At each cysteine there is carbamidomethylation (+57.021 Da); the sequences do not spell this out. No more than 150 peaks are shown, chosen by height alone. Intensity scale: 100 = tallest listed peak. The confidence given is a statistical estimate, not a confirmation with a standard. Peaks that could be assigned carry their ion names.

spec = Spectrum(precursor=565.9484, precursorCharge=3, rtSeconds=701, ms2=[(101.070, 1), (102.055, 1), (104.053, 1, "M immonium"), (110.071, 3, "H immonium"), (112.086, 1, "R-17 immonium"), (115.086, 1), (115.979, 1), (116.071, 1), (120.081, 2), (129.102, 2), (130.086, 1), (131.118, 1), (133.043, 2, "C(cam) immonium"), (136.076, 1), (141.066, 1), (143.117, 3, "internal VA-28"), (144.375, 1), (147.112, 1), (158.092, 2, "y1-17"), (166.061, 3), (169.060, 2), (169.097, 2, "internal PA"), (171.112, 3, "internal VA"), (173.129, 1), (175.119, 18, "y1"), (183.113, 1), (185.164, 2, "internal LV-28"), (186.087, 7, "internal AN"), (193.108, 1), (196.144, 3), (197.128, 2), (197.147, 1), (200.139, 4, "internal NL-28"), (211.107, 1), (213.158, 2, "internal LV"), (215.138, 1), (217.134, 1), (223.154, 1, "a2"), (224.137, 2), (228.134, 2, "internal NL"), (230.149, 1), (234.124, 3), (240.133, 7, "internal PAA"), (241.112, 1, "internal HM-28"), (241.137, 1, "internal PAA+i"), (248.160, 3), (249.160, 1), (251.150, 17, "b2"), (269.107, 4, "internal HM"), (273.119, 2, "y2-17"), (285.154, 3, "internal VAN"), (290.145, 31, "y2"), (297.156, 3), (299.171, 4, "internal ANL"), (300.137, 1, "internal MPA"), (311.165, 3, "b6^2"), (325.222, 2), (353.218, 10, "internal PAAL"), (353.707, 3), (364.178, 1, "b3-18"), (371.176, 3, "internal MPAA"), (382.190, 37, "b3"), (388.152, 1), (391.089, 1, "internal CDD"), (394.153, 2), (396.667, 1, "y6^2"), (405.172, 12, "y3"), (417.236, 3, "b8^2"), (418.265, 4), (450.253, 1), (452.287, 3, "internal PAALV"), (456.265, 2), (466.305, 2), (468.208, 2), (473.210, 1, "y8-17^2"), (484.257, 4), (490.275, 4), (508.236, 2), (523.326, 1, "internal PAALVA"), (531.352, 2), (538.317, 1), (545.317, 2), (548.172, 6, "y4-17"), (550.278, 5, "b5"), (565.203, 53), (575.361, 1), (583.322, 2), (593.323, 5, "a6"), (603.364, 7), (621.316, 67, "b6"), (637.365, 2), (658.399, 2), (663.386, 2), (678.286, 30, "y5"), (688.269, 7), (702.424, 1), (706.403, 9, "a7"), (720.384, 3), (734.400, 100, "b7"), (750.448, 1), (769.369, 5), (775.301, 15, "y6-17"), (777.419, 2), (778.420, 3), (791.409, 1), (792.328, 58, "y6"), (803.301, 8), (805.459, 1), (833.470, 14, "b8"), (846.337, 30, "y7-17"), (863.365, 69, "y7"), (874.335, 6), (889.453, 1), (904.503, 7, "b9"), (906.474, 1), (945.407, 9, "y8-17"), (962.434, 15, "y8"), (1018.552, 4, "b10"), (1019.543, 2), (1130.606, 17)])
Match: IHMPAALVANLCDDR, 0.99
Elemental formula: C71H118N22O22S2
Intensity explained: 76%
Bonds covered: 11 of 14
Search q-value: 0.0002

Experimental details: The study provides deep-scale proteomes of cell lines used in SARS-CoV-2 research (Calu-3, Caco-2, ACE2-transfected A549 and Vero E6) and follows proteome changes in Vero E6 cells on viral infection. It also builds spectral libraries for DIA and PRM assays of SARS-CoV-2 proteins. The proteins underwent trypsin digestion. Instrument = Orbitrap Fusion Lumos.